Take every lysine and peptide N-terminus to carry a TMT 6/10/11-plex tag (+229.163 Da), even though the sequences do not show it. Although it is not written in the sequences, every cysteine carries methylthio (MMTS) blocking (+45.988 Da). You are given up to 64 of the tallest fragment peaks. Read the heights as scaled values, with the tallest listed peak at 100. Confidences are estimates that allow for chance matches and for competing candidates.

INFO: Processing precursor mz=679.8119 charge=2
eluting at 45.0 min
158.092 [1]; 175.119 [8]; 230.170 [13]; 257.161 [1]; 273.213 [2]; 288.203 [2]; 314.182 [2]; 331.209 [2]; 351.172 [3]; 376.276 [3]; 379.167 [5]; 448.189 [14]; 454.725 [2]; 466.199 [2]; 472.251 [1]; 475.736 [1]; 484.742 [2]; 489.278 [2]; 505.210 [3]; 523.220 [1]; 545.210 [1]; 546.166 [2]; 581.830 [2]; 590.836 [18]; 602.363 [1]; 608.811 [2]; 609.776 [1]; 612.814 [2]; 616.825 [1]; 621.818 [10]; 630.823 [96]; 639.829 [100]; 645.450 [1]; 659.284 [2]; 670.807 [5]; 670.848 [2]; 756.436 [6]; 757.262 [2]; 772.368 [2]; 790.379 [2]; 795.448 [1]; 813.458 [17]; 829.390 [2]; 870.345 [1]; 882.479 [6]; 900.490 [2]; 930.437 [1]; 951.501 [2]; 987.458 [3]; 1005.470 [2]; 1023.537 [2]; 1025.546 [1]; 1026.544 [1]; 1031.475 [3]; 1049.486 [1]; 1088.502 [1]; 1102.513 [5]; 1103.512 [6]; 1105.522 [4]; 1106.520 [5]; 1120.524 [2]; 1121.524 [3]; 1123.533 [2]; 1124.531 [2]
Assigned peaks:
175.119  y1
331.209  y3
489.278  y5
602.363  y6
756.436  y8
813.458  y9
379.167  b1
546.166  b2
757.262  b5
870.345  b6
158.092  y1-NH3
257.161  y2-NH3
314.182  y3-NH3
472.251  y5-NH3
795.448  y9-H2O
882.479  y10-H3PO4
448.189  b2-H3PO4
505.210  b3-H3PO4
659.284  b5-H3PO4
772.368  b6-H3PO4
829.390  b7-H3PO4
930.437  b8-H3PO4
987.458  b9-H3PO4
351.172  a1
630.823  precursor-H3PO4 2+
670.807  precursor-H2O 2+
230.170  cleaved tag
Candidate peptides:
1) CS[Phospho]GPGLGTGVR 99%
PTMs: phosphorylation on S2
Chemical formula: C49[13C]4H93N15[15N]O19PS2
Theoretical neutral mass: 1357.6086 Da
Matched intensity: 50%
Cleavages seen: 7 of 10
Protein match: Filamin-C (Flnc, Q8VHX6)
Residues: 1449-1459
Protein's organism: Mus musculus
Neutral mass: 1357.609 Da
Stretches of unproven order: P4-G5, G7-T8, G9-V10

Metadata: The sample material stems from Mus musculus. Conditions of this sample: strain: C57BL/6J; material: quadriceps muscle; extract: TiO2 phosphopeptide enrichment (acetyl-lysine flow-through); sex: male; mixed groups: young, aged, aged + Corylin, pooled reference. For digestion, trypsin was used. Instrument | Orbitrap Fusion Lumos.